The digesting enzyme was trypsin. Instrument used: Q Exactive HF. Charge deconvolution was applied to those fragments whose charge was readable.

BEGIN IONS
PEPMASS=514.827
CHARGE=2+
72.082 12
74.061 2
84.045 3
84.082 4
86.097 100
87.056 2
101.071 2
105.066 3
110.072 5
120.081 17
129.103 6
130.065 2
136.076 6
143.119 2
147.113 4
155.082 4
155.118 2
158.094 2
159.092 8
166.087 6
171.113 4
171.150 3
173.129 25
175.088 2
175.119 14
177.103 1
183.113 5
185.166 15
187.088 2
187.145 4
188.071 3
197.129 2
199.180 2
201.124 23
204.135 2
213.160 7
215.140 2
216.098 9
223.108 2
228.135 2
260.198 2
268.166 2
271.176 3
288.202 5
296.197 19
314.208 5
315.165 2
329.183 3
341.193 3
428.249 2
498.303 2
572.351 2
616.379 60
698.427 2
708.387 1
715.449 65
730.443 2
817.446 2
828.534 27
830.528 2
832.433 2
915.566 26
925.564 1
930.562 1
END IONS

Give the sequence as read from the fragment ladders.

For precursor m/z 514.827 and charge 2+: neutral mass 1027.639 Da.

With water plus a proton (19.018) as the starting point, the y ladder from the C-terminus reads:
y1 175.119: +156.101 = R
y2 288.202: +113.083 = L/I
y? 616.379: +328.177 = a gap, not read here
y? 715.449: +99.070 = V
y? 828.534: +113.085 = L/I
y? 915.566: +87.032 = S
Last y ion to MH+: 113.08 = L/I

From the N-terminus, the b series, with one proton (1.007) as its origin:
b2 201.124: +200.117 = a gap that could be L/I + S, or T + V
b3 314.208: +113.084 = L/I

Putting the steps together: LSLV<gap 328.177>LR. This is not a full sequence. Leu and Ile weigh the same, so both are written L.

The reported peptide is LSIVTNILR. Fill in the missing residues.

328.177 Da is TNI, whose residues add up to 328.175.
The peptide's calculated mass is 1027.639 Da.

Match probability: 0.99
Assigned peaks: imm. V at 72.082 | imm. T at 74.061 | imm. L/I at 86.097 | imm. N at 87.056 | y1-NH3 at 158.094 | a2 at 173.129 | y1 at 175.119 | b2-H2O at 183.113 | IV-CO internal at 185.166 | b2 at 201.124 | IV internal at 213.160 | TN internal at 216.098 | NI internal at 228.135 | y2-NH3 at 271.176 | y2 at 288.202 | b3-H2O at 296.197 | b3 at 314.208 | VTN internal at 315.165 | TNI internal at 329.183 | IVTN internal at 428.249 | y4-NH3 at 498.303 | y5 at 616.379 | y6-NH3 at 698.427 | y6 at 715.449 | y7 at 828.534 | y8 at 915.566